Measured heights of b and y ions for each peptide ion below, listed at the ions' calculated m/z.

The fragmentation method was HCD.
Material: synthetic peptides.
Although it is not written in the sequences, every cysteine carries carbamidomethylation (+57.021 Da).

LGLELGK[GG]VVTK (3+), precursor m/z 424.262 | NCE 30
pic 147.113 intensité 4799 "y1"
pic 171.113 intensité 9398 "b2"
pic 248.160 intensité 6699 "y2"
pic 284.197 intensité 900 "b3"
pic 344.721 intensité 800 "y5++"
pic 347.229 intensité 3899 "y3"
pic 413.239 intensité 2900 "b4"
pic 429.774 intensité 1400 "y7++"
pic 446.297 intensité 4299 "y4"
pic 512.313 intensité 700 "b9++"
pic 526.324 intensité 800 "b5"
pic 550.837 intensité 1400 "y9++"
pic 579.348 intensité 1300 "y10++"
pic 688.435 intensité 3701 "y5"
pic 745.457 intensité 9999 "y6"
pic 858.541 intensité 6498 "y7"
pic 987.583 intensité 4099 "y8"

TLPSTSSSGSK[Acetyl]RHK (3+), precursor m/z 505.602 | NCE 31
pic 147.113 intensité 200 "y1"
pic 215.139 intensité 1300 "b2"
pic 284.172 intensité 100 "y2"
pic 440.273 intensité 100 "y3"
pic 464.752 intensité 200 "y8++"
pic 508.268 intensité 500 "y9++"
pic 538.267 intensité 100 "b11++"
pic 558.791 intensité 1800 "y10++"
pic 602.307 intensité 3501 "y11++"
pic 650.834 intensité 9999 "y12++"
pic 754.432 intensité 300 "y6"
pic 841.464 intensité 300 "y7"
pic 928.496 intensité 300 "y8"
pic 1015.528 intensité 300 "y9"
pic 1116.576 intensité 200 "y10"
pic 1203.608 intensité 100 "y11"

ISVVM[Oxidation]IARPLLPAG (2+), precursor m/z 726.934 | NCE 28
pic 201.123 intensité 400 "b2"
pic 244.129 intensité 9999 "y3"
pic 300.192 intensité 700 "b3"
pic 357.213 intensité 700 "y4"
pic 399.260 intensité 500 "b4"
pic 443.763 intensité 400 "b8++"
pic 492.289 intensité 300 "b9++"
pic 546.296 intensité 400 "b5"
pic 548.831 intensité 1000 "b10++"
pic 567.350 intensité 800 "y6"
pic 577.342 intensité 400 "y11++"
pic 605.373 intensité 900 "b11++"
pic 653.899 intensité 200 "b12++"
pic 659.380 intensité 200 "b6"
pic 689.418 intensité 200 "b13++"
pic 723.451 intensité 800 "y7"
pic 730.417 intensité 100 "b7"
pic 794.488 intensité 1600 "y8"
pic 886.518 intensité 1300 "b8"
pic 907.572 intensité 1100 "y9"
pic 1054.608 intensité 1600 "y10"
pic 1096.655 intensité 900 "b10"
pic 1153.676 intensité 700 "y11"
pic 1209.739 intensité 5200 "b11"
pic 1252.745 intensité 100 "y12"

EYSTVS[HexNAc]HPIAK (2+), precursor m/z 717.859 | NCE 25
pic 147.113 intensité 2500 "y1"
pic 218.150 intensité 3999 "y2"
pic 293.113 intensité 8900 "b2"
pic 380.145 intensité 2600 "b3"
pic 428.287 intensité 9999 "y4"
pic 481.193 intensité 500 "b4"
pic 565.346 intensité 5097 "y5"
pic 571.806 intensité 1600 "y9++"
pic 580.261 intensité 1000 "b5"
pic 855.457 intensité 8500 "y6"
pic 954.525 intensité 3501 "y7"
pic 1055.573 intensité 3899 "y8"
pic 1142.605 intensité 9701 "y9"